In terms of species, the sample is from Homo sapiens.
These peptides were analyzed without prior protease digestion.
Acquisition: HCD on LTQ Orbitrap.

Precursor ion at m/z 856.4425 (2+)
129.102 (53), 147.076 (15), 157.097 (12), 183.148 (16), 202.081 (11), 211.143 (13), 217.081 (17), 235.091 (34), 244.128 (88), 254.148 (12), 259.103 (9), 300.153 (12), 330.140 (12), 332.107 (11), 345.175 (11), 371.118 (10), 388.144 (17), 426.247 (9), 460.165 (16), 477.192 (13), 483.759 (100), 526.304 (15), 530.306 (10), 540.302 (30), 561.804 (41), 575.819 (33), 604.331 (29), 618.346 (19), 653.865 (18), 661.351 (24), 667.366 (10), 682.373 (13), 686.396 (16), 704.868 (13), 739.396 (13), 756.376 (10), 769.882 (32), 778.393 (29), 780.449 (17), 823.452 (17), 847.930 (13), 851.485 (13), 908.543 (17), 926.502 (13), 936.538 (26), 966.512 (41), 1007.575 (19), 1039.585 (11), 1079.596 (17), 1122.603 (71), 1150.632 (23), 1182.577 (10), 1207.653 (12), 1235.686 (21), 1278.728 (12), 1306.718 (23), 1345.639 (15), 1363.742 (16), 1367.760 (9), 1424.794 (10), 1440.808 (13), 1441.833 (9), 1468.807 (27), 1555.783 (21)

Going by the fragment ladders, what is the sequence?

The precursor ion at m/z 856.4425 carries charge 2+, so its neutral mass is 1710.870 Da.

y ladder from the C-terminus, baseline water + proton = 19.018:
y2 235.091: +216.073 = a mass that would fit D + T, or E + S
y(n) 477.192: +242.101 = a mass that would fit N + Q
y(n) 1182.577: +705.385 = a stretch of undetermined residues
y(n) 1345.639: +163.062 = Y
y(n) 1555.783: +210.144 = a mass that would fit L/I + P
From the last y ion to the whole peptide (MH+): 156.09 = a mass that would fit R, or G + V

Starting from a proton (1.007), the b series reads from the N-terminus:
b(n) 157.097: +156.090 = a mass that would fit R, or G + V
b(n) 254.148: +97.051 = P
b(n) 686.396: +432.248 = a stretch of undetermined residues
b(n) 823.452: +137.056 = H
b(n) 936.538: +113.086 = L/I
b(n) 1007.575: +71.037 = A
b(n) 1122.603: +115.028 = D
b(n) 1235.686: +113.083 = L/I
b(n) 1306.718: +71.032 = A
b(n) 1363.742: +57.024 = G
Step from the last b ion to MH+ less water: 330.13 = a stretch of undetermined residues

Between the cleavages of b 254.148 and y 1345.639, by the precursor mass: 113.10 = L/I
Between the cleavages of b 686.396 and y 1182.577, by the precursor mass: 156.09 = R
Between the cleavages of b 1363.742 and y 235.091, by the precursor mass: 114.05 = N

From these steps alone: [156.090]PLYRHLADLAGN[216.073]. L is written for L/I.

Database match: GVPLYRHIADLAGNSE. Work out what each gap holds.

The gap of 156.090 is GV, calculated 156.090.
The gap of 216.073 is SE, calculated 216.075.
Peptide mass: 1710.869 Da (calculated).

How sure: 99%
Fragment assignments: 1122.603 [b10+], 129.102 [a2+], 561.804 [b10++], 235.091 [y2+], 769.882 [y14-NH3++], 778.393 [y14++], 936.538 [b8+], 1306.718 [b12+], 1555.783 [y14+], 1235.686 [b11+], 1007.575 [b9+], 618.346 [b11++], 653.865 [b12++], 388.144 [y4-H2O+], 908.543 [a8+], 217.081 [y2-H2O+], 823.452 [b7+], 780.449 [int(PLYRHI)], 460.165 [y5-NH3+], 1363.742 [b13+], 686.396 [b6+], 183.148 [int(PL-CO)], 1345.639 [y12+], 211.143 [int(PL)], 739.396 [b14++], 477.192 [y5+], 847.930 [precursor-NH3++], 682.373 [b13++], 1278.728 [a12+], 254.148 [b3+], 157.097 [b2+], 300.153 [int(IAD)], 330.140 [int(AGNS)], 202.081 [int(NS)], 332.107 [y3-NH3+], 530.306 [int(PLYR)], 667.366 [int(PLYRH)], 1182.577 [y11+], 259.103 [int(GNS)]